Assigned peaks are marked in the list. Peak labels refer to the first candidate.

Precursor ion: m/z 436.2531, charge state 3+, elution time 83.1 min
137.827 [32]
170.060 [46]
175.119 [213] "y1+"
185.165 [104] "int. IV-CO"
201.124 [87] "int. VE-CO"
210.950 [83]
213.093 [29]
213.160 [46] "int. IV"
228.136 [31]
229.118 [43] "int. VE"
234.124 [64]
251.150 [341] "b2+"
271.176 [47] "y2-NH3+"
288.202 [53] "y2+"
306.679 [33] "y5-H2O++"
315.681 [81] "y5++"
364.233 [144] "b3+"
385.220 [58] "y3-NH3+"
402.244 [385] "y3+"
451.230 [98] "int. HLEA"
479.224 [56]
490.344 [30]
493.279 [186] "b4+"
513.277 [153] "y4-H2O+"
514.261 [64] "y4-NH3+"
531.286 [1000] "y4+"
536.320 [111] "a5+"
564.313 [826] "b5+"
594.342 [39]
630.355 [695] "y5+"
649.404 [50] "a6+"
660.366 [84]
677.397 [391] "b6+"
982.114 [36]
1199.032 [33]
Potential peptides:
1. LHLEAIVENLR 0.99
Formula: C58H99N17O17; Monoisotopic mass: 1305.7405 Da; Mass error: -2.3 ppm; Explained intensity: 90%; Neutral mass: 1305.737 Da; Order taken from the database: L1-H2

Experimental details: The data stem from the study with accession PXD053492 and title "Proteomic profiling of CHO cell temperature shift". The sample derives from Cricetulus griseus. Sample conditions: strain: CHO-K1 (monoclonal antibody producing); material: cells; medium: SFM-II; treatment: temperature shift to 31 °C. Cleavage enzyme: trypsin. Tandem mass spectra were obtained on Orbitrap Eclipse by means of HCD fragmentation.